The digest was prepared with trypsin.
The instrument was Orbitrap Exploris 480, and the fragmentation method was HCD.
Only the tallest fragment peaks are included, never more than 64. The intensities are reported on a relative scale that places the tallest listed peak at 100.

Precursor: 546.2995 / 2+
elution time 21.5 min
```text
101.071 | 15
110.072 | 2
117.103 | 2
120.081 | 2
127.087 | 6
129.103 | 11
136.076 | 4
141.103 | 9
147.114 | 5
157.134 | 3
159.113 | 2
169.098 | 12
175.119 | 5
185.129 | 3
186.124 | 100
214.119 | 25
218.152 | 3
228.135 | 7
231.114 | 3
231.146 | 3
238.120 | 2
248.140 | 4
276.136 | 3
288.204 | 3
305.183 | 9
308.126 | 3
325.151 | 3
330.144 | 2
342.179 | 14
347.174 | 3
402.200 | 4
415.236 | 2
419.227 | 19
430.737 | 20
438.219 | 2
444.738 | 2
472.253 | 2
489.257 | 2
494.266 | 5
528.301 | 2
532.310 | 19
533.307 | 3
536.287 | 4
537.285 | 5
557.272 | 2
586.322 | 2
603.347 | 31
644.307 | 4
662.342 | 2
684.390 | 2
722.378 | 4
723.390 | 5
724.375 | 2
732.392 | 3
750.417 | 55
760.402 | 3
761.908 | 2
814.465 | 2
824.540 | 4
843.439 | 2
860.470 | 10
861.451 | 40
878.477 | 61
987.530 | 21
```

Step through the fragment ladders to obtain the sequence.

The neutral mass of the precursor (m/z 546.2995, 2+) is 1090.584 Da.

y fragments, read from the C-terminus, starting with one water and one proton (19.018):
y1 147.114: +128.096 = K
y2 218.152: +71.038 = A
y3 305.183: +87.031 = S
y4 419.227: +114.044 = N
y5 532.310: +113.083 = L/I
y6 603.347: +71.037 = A
y7 750.417: +147.070 = F
y8 878.477: +128.060 = Q
Delta (MH+ - last y): 213.11 = a gap that could be G + R, or N + V

From the N-terminus, the b series, with one proton (1.007) as its origin:
b2 214.119: +213.112 = a gap that could be G + R, or N + V
b3 342.179: +128.060 = Q

These steps get as far as <gap 213.112>QFALNSAK, leaving the gaps open. Mass does not tell L from I, so L stands for either.

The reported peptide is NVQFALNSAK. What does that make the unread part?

213.112 Da is NV, whose residues add up to 213.111.
Whole peptide: calculated 1090.577 Da, measured 1090.584.

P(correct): 99%
Explained peaks:
Imm-Q 101.07
Imm-F 120.08
y1-H2O 129.10
y1 147.11
AL-CO internal 157.13
AL internal 185.13
a2 186.12
b2 214.12
y2 218.15
VQ internal 228.14
QF-CO internal 248.14
QF internal 276.14
y3 305.18
b3-NH3 325.15
b3 342.18
QFA internal 347.17
y4-NH3 402.20
y4 419.23
y8-H2O^2+ 430.74
y5 532.31
y6-NH3 586.32
y6 603.35
y7 750.42
y8-H2O 860.47
y8-NH3 861.45
y8 878.48